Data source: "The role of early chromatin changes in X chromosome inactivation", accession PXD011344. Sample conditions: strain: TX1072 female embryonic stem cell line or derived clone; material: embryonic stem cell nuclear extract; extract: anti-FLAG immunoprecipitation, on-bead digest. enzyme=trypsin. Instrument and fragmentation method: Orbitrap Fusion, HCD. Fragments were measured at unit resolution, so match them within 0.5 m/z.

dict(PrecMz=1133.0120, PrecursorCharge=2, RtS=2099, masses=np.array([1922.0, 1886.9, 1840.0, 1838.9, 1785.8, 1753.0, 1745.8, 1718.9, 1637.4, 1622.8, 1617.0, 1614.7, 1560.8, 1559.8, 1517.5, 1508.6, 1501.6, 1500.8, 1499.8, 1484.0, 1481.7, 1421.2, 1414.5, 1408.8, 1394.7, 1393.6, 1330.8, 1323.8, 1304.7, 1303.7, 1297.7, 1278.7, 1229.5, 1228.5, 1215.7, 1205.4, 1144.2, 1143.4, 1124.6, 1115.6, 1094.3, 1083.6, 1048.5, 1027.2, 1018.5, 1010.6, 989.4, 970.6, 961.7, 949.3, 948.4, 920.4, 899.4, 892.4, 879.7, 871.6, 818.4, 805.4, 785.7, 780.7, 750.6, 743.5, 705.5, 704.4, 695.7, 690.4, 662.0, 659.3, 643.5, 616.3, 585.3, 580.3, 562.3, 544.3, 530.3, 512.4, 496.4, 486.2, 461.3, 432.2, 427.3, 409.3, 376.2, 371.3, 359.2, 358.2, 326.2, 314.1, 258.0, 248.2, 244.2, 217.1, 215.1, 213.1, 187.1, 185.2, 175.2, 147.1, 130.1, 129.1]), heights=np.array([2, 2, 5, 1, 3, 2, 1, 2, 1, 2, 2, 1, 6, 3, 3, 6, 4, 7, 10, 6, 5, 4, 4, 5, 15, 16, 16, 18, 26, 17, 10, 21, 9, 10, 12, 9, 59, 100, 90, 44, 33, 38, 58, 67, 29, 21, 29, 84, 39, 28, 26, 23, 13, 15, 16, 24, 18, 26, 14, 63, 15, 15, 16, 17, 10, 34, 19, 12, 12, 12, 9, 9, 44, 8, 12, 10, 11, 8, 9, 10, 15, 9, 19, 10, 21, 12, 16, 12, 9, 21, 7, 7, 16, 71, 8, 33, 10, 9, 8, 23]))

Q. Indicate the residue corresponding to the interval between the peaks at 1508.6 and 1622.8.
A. The gap amounts to 114.2; the matching residue is asparagine (N) at residue mass 114.0.

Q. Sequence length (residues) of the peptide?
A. It has 20 residues.

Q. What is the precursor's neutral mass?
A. Computed: 2264.009 Da. Method: (m/z − 1.00728) × 2.

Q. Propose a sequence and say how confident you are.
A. {"VLLTSENDDDDGADDKWQTK": "99%"}

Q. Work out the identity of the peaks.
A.
147.1  y1
248.2  y2
376.2  y3
562.3  y4
690.4  y5
805.4  y6
920.4  y7
1048.5  y9
1278.7  y11
1393.6  y12
1508.6  y13
1622.8  y14
970.6  y17^2
1027.2  y18^2
1083.6  y19^2
213.1  b2
326.2  b3
427.3  b4
643.5  b6
129.1  y1-H2O
358.2  y3-H2O
359.2  y3-NH3
544.3  y4-H2O
409.3  b4-H2O
496.4  b5-H2O
185.2  a2
1394.7  y12 iso1

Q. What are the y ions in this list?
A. y1, y2, y3, y4, y5, y6, y7, y9, y11, y12, y13, y14, y17, y18 and y19.

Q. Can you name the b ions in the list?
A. b2, b3, b4 and b6.

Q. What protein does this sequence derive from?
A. Shugoshin 2A (Sgo2a, Q7TSY8), residues 156 to 175.

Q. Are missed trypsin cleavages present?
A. Missed after K16; count 1.